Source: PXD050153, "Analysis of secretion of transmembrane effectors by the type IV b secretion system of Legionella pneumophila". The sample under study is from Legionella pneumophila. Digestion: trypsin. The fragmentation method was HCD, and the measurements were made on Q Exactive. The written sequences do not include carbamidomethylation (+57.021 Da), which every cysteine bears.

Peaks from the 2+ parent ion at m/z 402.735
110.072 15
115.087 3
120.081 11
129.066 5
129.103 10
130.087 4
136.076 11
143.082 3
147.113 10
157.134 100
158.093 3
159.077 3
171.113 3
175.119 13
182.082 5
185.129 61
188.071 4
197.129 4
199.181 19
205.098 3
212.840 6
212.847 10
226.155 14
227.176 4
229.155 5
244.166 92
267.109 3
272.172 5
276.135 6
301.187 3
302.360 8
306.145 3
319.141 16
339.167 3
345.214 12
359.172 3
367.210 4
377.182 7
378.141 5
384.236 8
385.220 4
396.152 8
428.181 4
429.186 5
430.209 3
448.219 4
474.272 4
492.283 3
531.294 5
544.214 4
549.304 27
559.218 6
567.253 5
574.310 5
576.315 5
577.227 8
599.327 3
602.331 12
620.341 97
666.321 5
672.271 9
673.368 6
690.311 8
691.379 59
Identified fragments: y1+ = 147.113, y2+ = 244.166, y3+ = 345.214, y4+ = 492.283, y5+ = 549.304, y6+ = 620.341, y7+ = 691.379, b2+ = 185.129, y1-H2O+ = 129.103, y1-NH3+ = 130.087, y2-H2O+ = 226.155, y4-H2O+ = 474.272, y5-H2O+ = 531.294, y6-H2O+ = 602.331, y7-H2O+ = 673.368, a2+ = 157.134, int AA-CO = 115.087, int AG = 129.066, int AA = 143.082, int GF = 205.098, int AGF = 276.135, int GFT = 306.145, int AGFT = 377.182, F immonium = 120.081
Assignment: LAAGFTPK - 99%
Formula: C38H61N9O10 | Theoretical neutral mass: 803.4541 Da | Matched intensity: 69% | Cleavages seen: 7 of 7 | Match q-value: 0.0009 | Precursor neutral mass: 803.455 Da | Order not shown by the fragments: none